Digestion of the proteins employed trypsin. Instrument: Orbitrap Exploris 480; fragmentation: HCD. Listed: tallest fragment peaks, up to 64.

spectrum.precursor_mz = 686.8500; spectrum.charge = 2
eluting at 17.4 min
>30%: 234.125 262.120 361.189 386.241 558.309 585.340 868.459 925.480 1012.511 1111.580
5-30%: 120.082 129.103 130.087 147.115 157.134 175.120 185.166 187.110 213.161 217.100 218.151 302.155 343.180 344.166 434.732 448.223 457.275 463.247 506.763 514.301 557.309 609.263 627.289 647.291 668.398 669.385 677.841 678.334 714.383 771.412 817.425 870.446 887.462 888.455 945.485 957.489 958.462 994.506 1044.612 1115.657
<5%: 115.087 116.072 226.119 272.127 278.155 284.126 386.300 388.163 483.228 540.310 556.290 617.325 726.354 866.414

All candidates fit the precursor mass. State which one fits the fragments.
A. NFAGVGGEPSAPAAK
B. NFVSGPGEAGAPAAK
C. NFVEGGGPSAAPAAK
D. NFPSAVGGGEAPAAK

Chosen: B (NFVSGPGEAGAPAAK).

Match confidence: 99%
Explained peaks: 120.082 imm. F, 129.103 y1-H2O, 130.087 y1-NH3, 147.115 y1, 187.110 int. VS, 218.151 y2, 226.119 int. GAP, 234.125 a2, 262.120 b2, 284.126 int. PGE, 343.180 b3-H2O, 344.166 b3-NH3, 361.189 b3, 386.241 y4, 434.732 y10 2+, 448.223 b4, 457.275 y5, 463.247 y11 2+, 506.763 y12 2+, 514.301 y6, 556.290 y13 2+, 585.340 y7, 677.841 precursor-H2O 2+, 678.334 precursor-NH3 2+, 714.383 y8, 771.412 y9, 868.459 y10, 925.480 y11, 994.506 y12-H2O, 1012.511 y12, 1111.580 y13